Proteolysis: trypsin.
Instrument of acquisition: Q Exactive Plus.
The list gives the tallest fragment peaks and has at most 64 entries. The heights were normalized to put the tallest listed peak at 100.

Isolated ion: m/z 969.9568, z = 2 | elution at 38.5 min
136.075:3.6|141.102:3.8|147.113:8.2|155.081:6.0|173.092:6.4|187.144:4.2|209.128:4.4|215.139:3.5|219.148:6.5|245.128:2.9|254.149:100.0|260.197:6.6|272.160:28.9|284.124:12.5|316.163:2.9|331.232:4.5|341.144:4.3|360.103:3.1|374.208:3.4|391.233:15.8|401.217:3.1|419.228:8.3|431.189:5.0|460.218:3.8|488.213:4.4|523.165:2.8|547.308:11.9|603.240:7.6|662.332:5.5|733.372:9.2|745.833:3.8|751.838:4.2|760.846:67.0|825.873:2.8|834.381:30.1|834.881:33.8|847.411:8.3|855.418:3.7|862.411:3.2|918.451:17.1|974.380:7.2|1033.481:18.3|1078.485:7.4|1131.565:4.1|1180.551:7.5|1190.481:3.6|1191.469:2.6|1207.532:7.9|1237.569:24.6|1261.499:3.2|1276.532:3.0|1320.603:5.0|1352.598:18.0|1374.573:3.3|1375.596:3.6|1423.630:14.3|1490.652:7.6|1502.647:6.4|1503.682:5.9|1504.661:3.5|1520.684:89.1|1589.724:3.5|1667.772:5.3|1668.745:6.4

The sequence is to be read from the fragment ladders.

The precursor appears at m/z 969.9568 with charge 2+; its neutral mass is 1937.899 Da.

Series: y; read from: C-terminus; start: water plus a proton (19.018):
y1 147.113: +128.095 = K
y2 260.197: +113.084 = L/I
y3 331.232: +71.035 = A
y5 547.308: +216.076 = a mass that would fit D + T, or E + S
y6 662.332: +115.024 = D
y7 733.372: +71.040 = A
y8 847.411: +114.039 = N
y9 918.451: +71.040 = A
y10 1033.481: +115.030 = D
y11 1180.551: +147.070 = F
y12 1237.569: +57.018 = G
y13 1352.598: +115.029 = D
y14 1423.630: +71.032 = A
y15 1520.684: +97.054 = P
Final y -> MH+: 418.22 = unidentified residues

b series read N-terminus first; origin at a proton (1.007):
b2 173.092: +172.085 = a mass that would fit A + T
b3 272.160: +99.068 = V
b4 419.228: +147.068 = F

Partial sequence: [172.085]VFPADGFDANAD[216.076]ALK. Each L may be isoleucine.

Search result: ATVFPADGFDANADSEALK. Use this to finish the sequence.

172.085 Da is AT, whose residues add up to 172.085.
216.076 Da is SE, whose residues add up to 216.075.
Its calculated mass is 1937.901 Da, and the precursor gives 1937.899.

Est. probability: 99%
Labelled peaks: y1 at 147.11, b2-H2O at 155.08, b2 at 173.09, FP internal at 245.13, b3-H2O at 254.15, y2 at 260.20, b3 at 272.16, PAD internal at 284.12, FPA internal at 316.16, y3 at 331.23, PADG internal at 341.14, a4 at 391.23, b4-H2O at 401.22, b4 at 419.23, FPAD internal at 431.19, PADGF internal at 488.21, y5 at 547.31, PADGFD internal at 603.24, y6 at 662.33, y7 at 733.37, y15-H2O²⁺ at 751.84, y15²⁺ at 760.85, y16-NH3²⁺ at 825.87, y16²⁺ at 834.38, y16²⁺ iso1 at 834.88, y8 at 847.41, y9 at 918.45, y10 at 1033.48, y11 at 1180.55, y12 at 1237.57, y13 at 1352.60, y14 at 1423.63, y15 at 1520.68